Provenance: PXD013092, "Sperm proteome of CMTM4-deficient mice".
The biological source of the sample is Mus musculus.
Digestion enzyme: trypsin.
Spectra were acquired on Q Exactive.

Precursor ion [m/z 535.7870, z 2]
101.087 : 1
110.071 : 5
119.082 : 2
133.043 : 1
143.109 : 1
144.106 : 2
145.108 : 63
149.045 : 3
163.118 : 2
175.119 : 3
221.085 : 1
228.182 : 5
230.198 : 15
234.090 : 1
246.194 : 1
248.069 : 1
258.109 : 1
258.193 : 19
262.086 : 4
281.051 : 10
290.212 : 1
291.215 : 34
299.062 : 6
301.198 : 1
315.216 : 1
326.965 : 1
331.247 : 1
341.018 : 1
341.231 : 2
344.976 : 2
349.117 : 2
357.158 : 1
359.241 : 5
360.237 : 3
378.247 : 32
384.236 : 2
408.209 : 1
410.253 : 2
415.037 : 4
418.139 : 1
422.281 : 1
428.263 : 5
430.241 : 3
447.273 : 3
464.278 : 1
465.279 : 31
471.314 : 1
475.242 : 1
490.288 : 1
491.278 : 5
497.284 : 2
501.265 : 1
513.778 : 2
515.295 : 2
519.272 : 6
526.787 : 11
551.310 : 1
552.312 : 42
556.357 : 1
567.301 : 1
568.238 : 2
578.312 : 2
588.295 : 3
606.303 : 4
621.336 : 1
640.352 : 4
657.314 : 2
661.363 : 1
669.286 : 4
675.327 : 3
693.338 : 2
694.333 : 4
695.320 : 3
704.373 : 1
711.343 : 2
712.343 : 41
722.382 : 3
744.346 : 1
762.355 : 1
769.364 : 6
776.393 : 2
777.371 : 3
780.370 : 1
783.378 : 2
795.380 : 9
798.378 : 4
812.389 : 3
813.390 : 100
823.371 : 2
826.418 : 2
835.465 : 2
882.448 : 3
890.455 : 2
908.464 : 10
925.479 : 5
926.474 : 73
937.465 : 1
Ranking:
#1 [+144.1021]-ITC[+57.0215]SSSK[+144.1021] (weak, 45%)
#2 [+144.1021]-LTC[+57.0215]SSSK[+144.1021] (weak, 45%)
Assignments, taking the likeliest candidate: 813.390 (y(6)+), 145.108 (tag ion), 552.312 (y(4)+), 712.343 (y(5)+), 291.215 (y(1)+), 378.247 (y(2)+), 465.279 (y(3)+), 258.193 (b(1)+), 230.198 (a(1)+), 526.787 (prec-H2O++), 795.380 (y(6)-H2O+), 519.272 (b(3)+), 359.241 (b(2)+), 491.278 (a(3)+), 262.086 (internal-TC[+57.0215]), 606.303 (b(4)+), 694.333 (y(5)-H2O+), 588.295 (b(4)-H2O+), 360.237 (y(2)-H2O+), 695.320 (y(5)-NH3+), 447.273 (y(3)-H2O+), 675.327 (b(5)-H2O+), 578.312 (a(4)+), 341.231 (b(2)-H2O+), 693.338 (b(5)+), 349.117 (internal-TC[+57.0215]S), 133.043 (imm C(cam)), 762.355 (b(6)-H2O+), 331.247 (a(2)+), 501.265 (b(3)-H2O+), 780.370 (b(6)+), 248.069 (internal-C[+57.0215]S), 234.090 (internal-TC[+57.0215]-CO)